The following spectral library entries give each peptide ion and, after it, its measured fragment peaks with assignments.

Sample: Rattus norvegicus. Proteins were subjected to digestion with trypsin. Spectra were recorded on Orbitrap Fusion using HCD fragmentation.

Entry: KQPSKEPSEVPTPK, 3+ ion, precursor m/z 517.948
• 129.0667 — 37
• 129.1021 — 999 "y1-H2O"
• 147.1126 — 57 "y1"
• 157.0969 — 45 "internal PS-CO"
• 171.0773 — 32
• 185.0918 — 81 "internal PS"
• 195.1132 — 32
• 199.1079 — 39 "internal PT"
• 205.0972 — 58
• 209.0916 — 31
• 216.1348 — 82 "internal SK"
• 222.1228 — 117
• 226.1555 — 69 "y2-H2O"
• 239.1504 — 253 "b2-H2O"
• 240.1333 — 295 "b2-NH3"
• 244.1657 — 394 "y2"
• 257.1617 — 102 "b2"
• 313.1871 — 120 "internal PSK"
• 332.1767 — 36
• 340.6912 — 64 "b6-H2O++"
• 349.6971 — 55 "b6++"
• 418.7268 — 48 "y8-H2O++"
• 424.2165 — 68 "b4-NH3"
• 424.2558 — 81 "y4-H2O"
• 427.7327 — 238 "y8++"
• 442.2348 — 168
• 442.2599 — 147 "y4"
• 469.2470 — 34
• 496.2126 — 36
• 506.2643 — 35 "b9++"
• 509.2285 — 30
• 511.9469 — 63 "precursor-H2O+++"
• 512.2765 — 76 "precursor-NH3+++"
• 539.2803 — 34 "internal PSKEP"
• 541.3340 — 91 "y5"
• 553.2635 — 43
• 555.7930 — 69 "b10++"
• 556.3040 — 102 "y10++"
• 599.8209 — 57 "y11++"
• 639.3403 — 117 "y12-H2O++"
• 646.3376 — 38 "b12-NH3++"
• 648.3450 — 599 "y12++"
• 654.8455 — 55 "b12++"
• 670.3711 — 59 "y6"
• 680.3746 — 62 "b6-H2O"
• 694.3696 — 38 "b13-H2O++"
• 694.8690 — 40 "b13-NH3++"
• 698.3843 — 62 "b6"
• 703.3667 — 80 "b13++"
• 703.8674 — 140 "y13-NH3++"
• 704.3622 — 145
• 712.3723 — 37 "y13++"
• 719.3712 — 49
• 755.3588 — 39
• 757.4053 — 126 "y7"
• 836.4431 — 53 "y8-H2O"
• 854.4564 — 520 "y8"
• 965.4745 — 48
• 983.5052 — 99 "y9"
• 1034.5143 — 37
• 1052.5161 — 74
• 1053.5349 — 42
• 1111.5746 — 31
• 1198.6361 — 45 "y11"
Reliability: very high, 99%

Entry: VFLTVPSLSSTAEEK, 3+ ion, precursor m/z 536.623
• 110.0712 — 101
• 120.0807 — 684 "immonium F"
• 129.1023 — 129 "y1-H2O"
• 130.0863 — 88 "y1-NH3"
• 136.0761 — 114
• 147.1130 — 144 "y1"
• 157.0959 — 65
• 157.1338 — 65
• 167.0815 — 81
• 173.1285 — 111
• 175.0713 — 74
• 175.1193 — 108
• 185.0921 — 127
• 185.1652 — 79
• 187.1436 — 61
• 197.1286 — 103
• 199.1804 — 516
• 201.1235 — 71
• 215.1388 — 116
• 219.1489 — 297 "a2"
• 227.1748 — 278
• 233.1656 — 82
• 247.1448 — 231 "b2"
• 258.1104 — 60
• 274.1881 — 85
• 276.1570 — 67 "y2"
• 286.1046 — 61
• 294.1823 — 55
• 296.1952 — 71
• 344.1964 — 93
• 360.2310 — 51 "b3"
• 403.2291 — 77
• 443.2639 — 201 "b4-H2O"
• 461.2723 — 91 "b4"
• 461.7354 — 69
• 470.7769 — 90
• 476.2369 — 50 "y4"
• 515.7593 — 67 "y10-H2O++"
• 516.3175 — 158
• 519.2473 — 53
• 524.7610 — 175 "y10++"
• 527.3152 — 117
• 542.3345 — 143 "b5-H2O"
• 577.2815 — 113 "y5"
• 623.3343 — 131
• 629.4031 — 153
• 644.3453 — 52
• 664.3175 — 179 "y6"
• 744.4262 — 221 "b7"
• 751.3459 — 452 "y7"
• 753.3430 — 74
• 770.4056 — 266
• 784.4922 — 49
• 824.3590 — 62
• 845.4709 — 999
• 855.4657 — 50
• 864.4338 — 101 "y8"
• 871.4562 — 143
• 951.4628 — 117 "y9"
• 958.5609 — 209
• 961.4505 — 61
• 1030.4838 — 69
• 1031.5043 — 55 "y10-NH3"
• 1048.5195 — 177 "y10"
Reliability: very high, 99%